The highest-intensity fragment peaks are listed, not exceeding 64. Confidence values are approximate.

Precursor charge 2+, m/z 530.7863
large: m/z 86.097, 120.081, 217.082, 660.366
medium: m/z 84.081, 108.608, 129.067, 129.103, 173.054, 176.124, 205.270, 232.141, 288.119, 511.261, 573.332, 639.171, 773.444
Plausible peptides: {"TDALSIIDGR": "very strong"}
Chemical formula: C44H77N13O17
Calculated monoisotopic mass: 1059.5560 Da
Matched intensity: 68%
Backbone bonds with an ion: 5 of 9
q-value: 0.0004
Measured neutral mass: 1059.558 Da
Order taken from the database: T1-D2, I6-D8, G9-R10
Assignments:
Imm-L/I 86.097
internal DG 173.054
b2 217.082
y2 232.141
b3 288.119
y5 573.332
y6 660.366
y7 773.444

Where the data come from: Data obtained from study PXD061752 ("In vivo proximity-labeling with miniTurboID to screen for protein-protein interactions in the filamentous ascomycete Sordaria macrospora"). This one is from Sordaria macrospora. Sample details: material: mycelium, biotin affinity-enriched proteins; medium: Biomalt maize medium. The sample was digested using trypsin. The instrument used was Q Exactive HF. Fragments with a clear isotope pattern were recalculated as singly charged ions.